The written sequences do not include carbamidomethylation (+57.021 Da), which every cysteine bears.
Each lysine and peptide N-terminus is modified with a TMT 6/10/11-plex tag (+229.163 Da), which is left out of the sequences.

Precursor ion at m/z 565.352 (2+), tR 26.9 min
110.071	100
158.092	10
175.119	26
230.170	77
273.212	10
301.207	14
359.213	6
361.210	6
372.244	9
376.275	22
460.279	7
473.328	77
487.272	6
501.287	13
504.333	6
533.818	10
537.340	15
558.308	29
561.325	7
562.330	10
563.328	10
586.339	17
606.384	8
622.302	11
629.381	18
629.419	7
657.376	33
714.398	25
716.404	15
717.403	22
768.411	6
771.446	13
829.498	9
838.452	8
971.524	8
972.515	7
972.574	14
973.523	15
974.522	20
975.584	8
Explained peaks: 376.275 is y1 | 473.328 is y2 | 629.419 is y4 | 829.498 is y6 | 301.207 is b1 | 372.244 is b2 | 501.287 is b3 | 558.308 is b4 | 657.376 is b5 | 273.212 is a1 | 629.381 is a5 | 230.170 is whole tag
Call: AAEGVPK (confidence 99%)
PTMs: only the fixed ones
Matched intensity: 43%
Backbone bonds with an ion: 6 of 6
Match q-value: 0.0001
Organism: Mus musculus
Measured neutral mass: 1128.689 Da
Order not fixed by the main ion series: none

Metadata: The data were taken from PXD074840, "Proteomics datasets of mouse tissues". In terms of species, the sample is from Mus musculus. Experimental condition: strain: C57BL/6N; sex: male and female mixed in TMT set. Protein digestion was performed with trypsin. For these measurements the instrument was Orbitrap Exploris 240 and fragmentation was done by HCD.